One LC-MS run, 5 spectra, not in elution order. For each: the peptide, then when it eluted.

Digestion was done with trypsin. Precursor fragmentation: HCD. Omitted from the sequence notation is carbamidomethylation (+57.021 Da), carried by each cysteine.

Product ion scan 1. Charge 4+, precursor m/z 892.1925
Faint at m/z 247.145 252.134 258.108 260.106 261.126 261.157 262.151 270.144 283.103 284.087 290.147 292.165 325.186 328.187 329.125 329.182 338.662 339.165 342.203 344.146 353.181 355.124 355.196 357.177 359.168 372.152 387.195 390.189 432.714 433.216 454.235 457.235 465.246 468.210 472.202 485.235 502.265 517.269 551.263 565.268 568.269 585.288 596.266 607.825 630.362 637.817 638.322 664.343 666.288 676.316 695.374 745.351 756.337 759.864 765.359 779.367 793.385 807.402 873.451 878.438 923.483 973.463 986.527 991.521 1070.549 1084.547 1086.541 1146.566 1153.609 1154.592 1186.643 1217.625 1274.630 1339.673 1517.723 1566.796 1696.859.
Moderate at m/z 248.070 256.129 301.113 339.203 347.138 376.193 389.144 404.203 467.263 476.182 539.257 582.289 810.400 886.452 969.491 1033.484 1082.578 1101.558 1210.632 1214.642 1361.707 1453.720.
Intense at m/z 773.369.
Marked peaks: 262.151 y2 +SR | 376.193 y3 +N | 539.257 y4 +Y | 676.316 y5 +H | 338.662 y5++ | 773.369 y6 +P | 886.452 y7 +L | 1033.484 y8 +M[Oxidation] | 1146.566 y9 +L | 1274.630 y11 +GA | 637.817 y11++ | 1517.723 y13 +NE | 292.165 b2 +KY | 630.362 b5 +PQL | 873.451 b7 +QD | 986.527 b8 +L | 1101.558 b9 +D | 1214.642 b10 +L | 607.825 b10++ | 1361.707 b11 +F | 359.168 y3-NH3 | 261.126 y4-H2O++ | 756.337 y6-NH3 | 969.491 y8-CH4SO | 1082.578 y9-CH4SO | 1153.609 y10-CH4SO | 1210.632 y11-CH4SO | 1339.673 y12-CH4SO | 1453.720 y13-CH4SO | 1566.796 y14-CH4SO | 1186.643 a10 | 247.145 int FV | 248.070 int SC | 258.108 int EGA | 260.106 int CV | 261.157 int LF | 283.103 int NEG-H2O | 301.113 int NEG | 329.125 int VSC-H2O | 339.203 int PQL | 342.203 int LDL | 344.146 int DLD | 347.138 int VSC | 357.177 int LQD | 372.152 int NEGA | 467.263 int PQLQ | 472.202 int QDLD | 476.182 int SCVE | 485.235 int QLQD | 502.265 int YPQL | 582.289 int PQLQD | 695.374 int PQLQDL | 638.322 y11++ isotope
Sequences that fit:
  KYPQLQDLDLFVSCVEINEGALM[Oxidation]LPHYNSR [almost certain]
Retention time: 68.9 min

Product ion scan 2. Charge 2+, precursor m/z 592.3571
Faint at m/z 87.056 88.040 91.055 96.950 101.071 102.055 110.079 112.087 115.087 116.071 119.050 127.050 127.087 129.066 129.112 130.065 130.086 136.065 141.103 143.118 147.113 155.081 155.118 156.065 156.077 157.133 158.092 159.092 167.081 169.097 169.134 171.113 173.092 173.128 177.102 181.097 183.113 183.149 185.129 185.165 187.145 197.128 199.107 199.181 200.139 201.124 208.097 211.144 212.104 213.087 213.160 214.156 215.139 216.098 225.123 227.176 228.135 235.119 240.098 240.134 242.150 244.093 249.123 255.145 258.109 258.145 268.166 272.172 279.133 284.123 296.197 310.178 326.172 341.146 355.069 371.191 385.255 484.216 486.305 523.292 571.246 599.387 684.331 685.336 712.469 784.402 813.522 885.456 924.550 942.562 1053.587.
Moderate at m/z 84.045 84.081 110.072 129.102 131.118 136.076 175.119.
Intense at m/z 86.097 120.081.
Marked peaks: 175.119 y1 +R | 272.172 y2 +P | 385.255 y3 +I | 486.305 y4 +T | 599.387 y5 +L | 712.469 y6 +I | 813.522 y7 +T | 942.562 y8 +E | 242.150 b2 +LQ | 371.191 b3 +E | 158.092 y1-NH3 | 255.145 y2-NH3 | 924.550 y8-H2O | 1053.587 y9-NH3 | 225.123 b2-NH3 | 214.156 a2 | 84.045 imm(E-H2O) | 86.097 imm(L/I) | 101.071 imm(Q) | 102.055 imm(E) | 112.087 imm(R-NH3) | 129.112 imm(R)
Sequences that fit:
  LQETILTIPR [almost certain]
Retention time: 42.5 min

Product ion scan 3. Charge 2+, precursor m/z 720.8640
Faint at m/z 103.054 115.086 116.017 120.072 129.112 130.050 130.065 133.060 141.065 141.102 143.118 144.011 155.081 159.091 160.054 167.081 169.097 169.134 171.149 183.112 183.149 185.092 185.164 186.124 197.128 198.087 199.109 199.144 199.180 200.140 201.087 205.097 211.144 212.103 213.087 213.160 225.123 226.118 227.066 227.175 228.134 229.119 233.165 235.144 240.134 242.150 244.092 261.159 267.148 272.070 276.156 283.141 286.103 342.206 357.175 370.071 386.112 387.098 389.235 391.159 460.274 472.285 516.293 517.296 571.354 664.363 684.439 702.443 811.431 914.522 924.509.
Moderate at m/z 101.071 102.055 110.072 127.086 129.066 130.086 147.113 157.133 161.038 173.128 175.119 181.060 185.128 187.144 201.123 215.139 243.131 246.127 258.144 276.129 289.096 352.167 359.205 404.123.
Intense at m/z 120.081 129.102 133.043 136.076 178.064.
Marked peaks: 147.113 y1 +K | 276.156 y2 +E | 389.235 y3 +L | 460.274 y4 +A | 517.296 y5 +G | 664.363 y6 +F | 811.431 y7 +F | 924.509 y8 +L | 289.096 b2 +CQ | 404.123 b3 +D | 129.102 y1-H2O | 130.086 y1-NH3 | 258.144 y2-H2O | 272.070 b2-NH3 | 386.112 b3-H2O | 387.098 b3-NH3 | 133.043 a1 | 242.150 int GAL | 357.175 int QDL | 101.071 imm(Q) | 102.055 imm(E) | 120.081 imm(F)
Sequences that fit:
  CQDLLFFGALEK [almost certain]
Retention time: 63.9 min

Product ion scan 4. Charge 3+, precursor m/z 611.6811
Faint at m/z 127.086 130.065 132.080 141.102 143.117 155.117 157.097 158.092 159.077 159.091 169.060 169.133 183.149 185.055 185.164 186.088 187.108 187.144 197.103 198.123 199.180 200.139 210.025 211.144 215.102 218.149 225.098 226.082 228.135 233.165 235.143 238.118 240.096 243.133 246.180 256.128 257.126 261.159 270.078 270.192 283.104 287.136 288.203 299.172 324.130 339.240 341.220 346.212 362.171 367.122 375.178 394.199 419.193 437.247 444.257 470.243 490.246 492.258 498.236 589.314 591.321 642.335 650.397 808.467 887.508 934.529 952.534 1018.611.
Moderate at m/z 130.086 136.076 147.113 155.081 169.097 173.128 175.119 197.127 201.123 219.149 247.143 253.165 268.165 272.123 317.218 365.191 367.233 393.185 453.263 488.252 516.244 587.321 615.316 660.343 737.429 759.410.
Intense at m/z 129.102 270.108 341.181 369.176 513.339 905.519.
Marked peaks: 147.113 y1 +K | 246.180 y2 +V | 317.218 y3 +A | 513.339 y5 +PV | 650.397 y6 +H | 737.429 y7 +S | 808.467 y8 +A | 905.519 y9 +P | 453.263 y9++ | 1018.611 y10 +I | 201.123 b2 +LS | 129.102 y1-H2O | 130.086 y1-NH3 | 887.508 y9-H2O | 444.257 y9-H2O++ | 173.128 a2 | 238.118 int PAS-H2O | 256.128 int PAS | 268.165 int PVA | 270.108 int PGD | 272.123 int GDV | 346.212 int VFV | 362.171 int DVF | 367.233 int PVAV | 369.176 int PGDV | 393.185 int PASH | 419.193 int GDVF | 516.244 int PGDVF | 615.316 int PGDVFV
Sequences that fit:
  LSPGDVFVIPASHPVAVK [almost certain]
Retention time: 49.2 min

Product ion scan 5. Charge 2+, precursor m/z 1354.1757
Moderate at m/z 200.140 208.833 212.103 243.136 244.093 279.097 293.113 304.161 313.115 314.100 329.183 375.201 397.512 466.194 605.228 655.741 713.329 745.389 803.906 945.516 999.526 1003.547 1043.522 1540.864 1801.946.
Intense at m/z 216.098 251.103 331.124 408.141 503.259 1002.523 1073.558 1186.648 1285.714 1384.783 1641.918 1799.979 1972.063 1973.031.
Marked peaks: 304.161 y2 +ER | 375.201 y3 +A | 503.259 y4 +Q | 745.389 y6 +LE | 945.516 y8 +SL | 1002.523 y9 +G | 1073.558 y10 +A | 1186.648 y11 +L | 1285.714 y12 +V | 1384.783 y13 +V | 1540.864 y15 +GV | 1641.918 y16 +T | 1799.979 y18 +GT | 1972.063 y20 +GD | 216.098 b2 +SQ | 331.124 b3 +D | 313.115 b3-H2O | 314.100 b3-NH3 | 605.228 b5-H2O | 243.136 int EI | 244.093 int QD | 251.103 int DY-CO | 279.097 int DY | 293.113 int YE | 329.183 int LAGS | 408.141 int DYE
Sequences that fit:
  SQDYEIGDGTTGVVVLAGSLLEQAER [almost certain]
Retention time: 72.3 min